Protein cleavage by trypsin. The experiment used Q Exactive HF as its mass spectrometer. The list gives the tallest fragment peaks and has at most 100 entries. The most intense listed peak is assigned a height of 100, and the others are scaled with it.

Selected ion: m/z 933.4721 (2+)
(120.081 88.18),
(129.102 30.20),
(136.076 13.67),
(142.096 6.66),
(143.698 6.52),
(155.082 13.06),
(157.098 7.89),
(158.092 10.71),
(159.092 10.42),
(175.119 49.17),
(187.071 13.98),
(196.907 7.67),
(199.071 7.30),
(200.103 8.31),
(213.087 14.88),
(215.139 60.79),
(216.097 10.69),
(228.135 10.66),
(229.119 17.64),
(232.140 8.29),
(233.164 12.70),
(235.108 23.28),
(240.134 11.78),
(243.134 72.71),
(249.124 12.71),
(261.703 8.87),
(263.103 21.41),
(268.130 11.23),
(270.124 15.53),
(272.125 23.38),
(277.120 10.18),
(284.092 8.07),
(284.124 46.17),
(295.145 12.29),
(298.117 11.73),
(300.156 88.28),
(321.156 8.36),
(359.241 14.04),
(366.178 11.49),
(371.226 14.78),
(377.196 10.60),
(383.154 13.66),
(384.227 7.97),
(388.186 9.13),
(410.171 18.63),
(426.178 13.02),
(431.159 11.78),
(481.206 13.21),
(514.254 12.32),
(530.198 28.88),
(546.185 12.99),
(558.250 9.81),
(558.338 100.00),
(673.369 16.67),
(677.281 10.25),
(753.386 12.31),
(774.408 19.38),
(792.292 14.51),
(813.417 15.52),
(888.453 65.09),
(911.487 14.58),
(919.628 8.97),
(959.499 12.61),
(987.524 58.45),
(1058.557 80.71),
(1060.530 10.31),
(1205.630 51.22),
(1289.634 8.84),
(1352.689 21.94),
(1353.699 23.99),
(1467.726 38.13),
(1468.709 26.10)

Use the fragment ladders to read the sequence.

Since the precursor at m/z 933.4721 has charge 2+, its neutral mass is 1864.930 Da.

y ions, from the C-terminus, starting at water plus a proton (19.018):
y1 175.119: +156.101 = R
y3 359.241: +184.122 = tentatively A + L/I, order unknown
y5 558.338: +199.097 = tentatively A + Q, order unknown
y6 673.369: +115.031 = D
y7 774.408: +101.039 = T
y8 888.453: +114.045 = N
y9 987.524: +99.071 = V
y10 1058.557: +71.033 = A
y11 1205.630: +147.073 = F
y12 1352.689: +147.059 = F
y13 1467.726: +115.037 = D
End of the y ladder to MH+: 398.21 = residues left unassigned

b ladder, starting at 1.007 for a proton, read from the N-terminus:
b2 243.134: +242.127 = tentatively E + L/I, or K + N, order unknown
b3 300.156: +57.022 = G
b5 514.254: +214.098 = tentatively D + V, order unknown

b 300.156 plus y 1467.726 differs from the neutral mass plus two protons by 99.06 = V

That gives [242.127]GVDFFAVNTD[199.097][184.122]R; these steps do not settle the rest.

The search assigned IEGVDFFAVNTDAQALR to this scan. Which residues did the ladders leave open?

- IE: calculated 242.127, observed 242.127
- AQ: calculated 199.096, observed 199.097
- AL: calculated 184.121, observed 184.122
Total: 1864.932 Da calculated, 1864.930 Da from the precursor.

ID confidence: 99%
Matched peaks: 120.081 = imm F; 129.102 = internal GV-CO; 157.098 = internal GV; 158.092 = y1-NH3; 175.119 = y1; 187.071 = internal EG; 200.103 = internal AQ; 215.139 = a2; 216.097 = internal NT; 235.108 = internal DF-CO; 243.134 = b2; 263.103 = internal DF; 272.125 = internal GVD; 295.145 = internal FF; 300.156 = b3; 359.241 = y3; 384.227 = internal AQAL; 410.171 = internal DFF; 481.206 = internal DFFA; 514.254 = b5; 558.338 = y5; 673.369 = y6; 774.408 = y7; 888.453 = y8; 987.524 = y9; 1058.557 = y10; 1205.630 = y11; 1352.689 = y12; 1353.699 = y12+i; 1467.726 = y13